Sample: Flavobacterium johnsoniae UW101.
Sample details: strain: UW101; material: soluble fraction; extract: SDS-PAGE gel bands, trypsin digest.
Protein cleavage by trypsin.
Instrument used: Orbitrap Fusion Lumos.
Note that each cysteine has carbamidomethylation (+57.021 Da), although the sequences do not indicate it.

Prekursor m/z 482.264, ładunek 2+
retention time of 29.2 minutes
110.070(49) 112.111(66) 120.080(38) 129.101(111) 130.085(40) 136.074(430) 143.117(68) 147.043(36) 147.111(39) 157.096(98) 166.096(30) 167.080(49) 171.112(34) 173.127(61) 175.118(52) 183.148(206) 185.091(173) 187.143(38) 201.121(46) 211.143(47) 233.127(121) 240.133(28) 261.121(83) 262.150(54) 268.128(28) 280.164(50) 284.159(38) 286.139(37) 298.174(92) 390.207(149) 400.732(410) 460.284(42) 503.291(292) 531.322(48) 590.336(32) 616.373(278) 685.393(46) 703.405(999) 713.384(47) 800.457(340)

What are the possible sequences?
1) YPSLLQSR, near certain

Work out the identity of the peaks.
imm Y = 136.074, internal-PS-CO = 157.096, internal-PS-H2O = 167.080, internal-SL-CO = 173.127, y1 = 175.118, internal-PS = 185.091, internal-SL = 201.121, a2 = 233.127, b2 = 261.121, y2 = 262.150, internal-PSL-H2O = 280.164, internal-PSL = 298.174, y3 = 390.207, y7 2+ = 400.732, y4 = 503.291, y5 = 616.373, y6-H2O = 685.393, y6 = 703.405, y7 = 800.457